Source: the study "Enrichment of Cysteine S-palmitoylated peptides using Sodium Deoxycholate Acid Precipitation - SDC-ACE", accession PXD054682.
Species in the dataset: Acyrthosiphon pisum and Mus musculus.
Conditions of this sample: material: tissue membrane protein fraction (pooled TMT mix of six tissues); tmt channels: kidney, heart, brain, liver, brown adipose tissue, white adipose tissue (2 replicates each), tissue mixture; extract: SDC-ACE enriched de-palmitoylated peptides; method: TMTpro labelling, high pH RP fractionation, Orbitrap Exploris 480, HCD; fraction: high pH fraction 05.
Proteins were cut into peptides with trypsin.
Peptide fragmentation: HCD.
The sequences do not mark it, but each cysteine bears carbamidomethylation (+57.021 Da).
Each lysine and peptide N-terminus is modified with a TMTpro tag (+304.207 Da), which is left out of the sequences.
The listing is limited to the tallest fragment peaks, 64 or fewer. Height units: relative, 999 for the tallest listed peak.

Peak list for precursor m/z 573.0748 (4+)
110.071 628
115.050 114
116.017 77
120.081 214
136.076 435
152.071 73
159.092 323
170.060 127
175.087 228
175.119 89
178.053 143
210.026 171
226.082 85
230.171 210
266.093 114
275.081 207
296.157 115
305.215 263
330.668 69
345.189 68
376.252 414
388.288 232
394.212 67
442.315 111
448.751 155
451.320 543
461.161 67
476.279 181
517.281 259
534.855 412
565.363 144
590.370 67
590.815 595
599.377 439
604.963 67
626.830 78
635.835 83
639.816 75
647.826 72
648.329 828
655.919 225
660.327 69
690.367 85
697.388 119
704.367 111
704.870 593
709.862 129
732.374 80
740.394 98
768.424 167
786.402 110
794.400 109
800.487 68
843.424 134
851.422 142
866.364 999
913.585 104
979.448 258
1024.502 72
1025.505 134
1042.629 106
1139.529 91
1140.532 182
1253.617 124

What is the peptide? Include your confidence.
1. GNDCDLLEGQKK - 0.99

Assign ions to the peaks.
866.364 b5, 451.320 y1, 599.377 y5^2+, 534.855 y4^2+, 305.215 tag ion, 979.448 b6, 655.919 y6^2+, 476.279 b2, 442.315 y2^2+, 590.370 y5-18^2+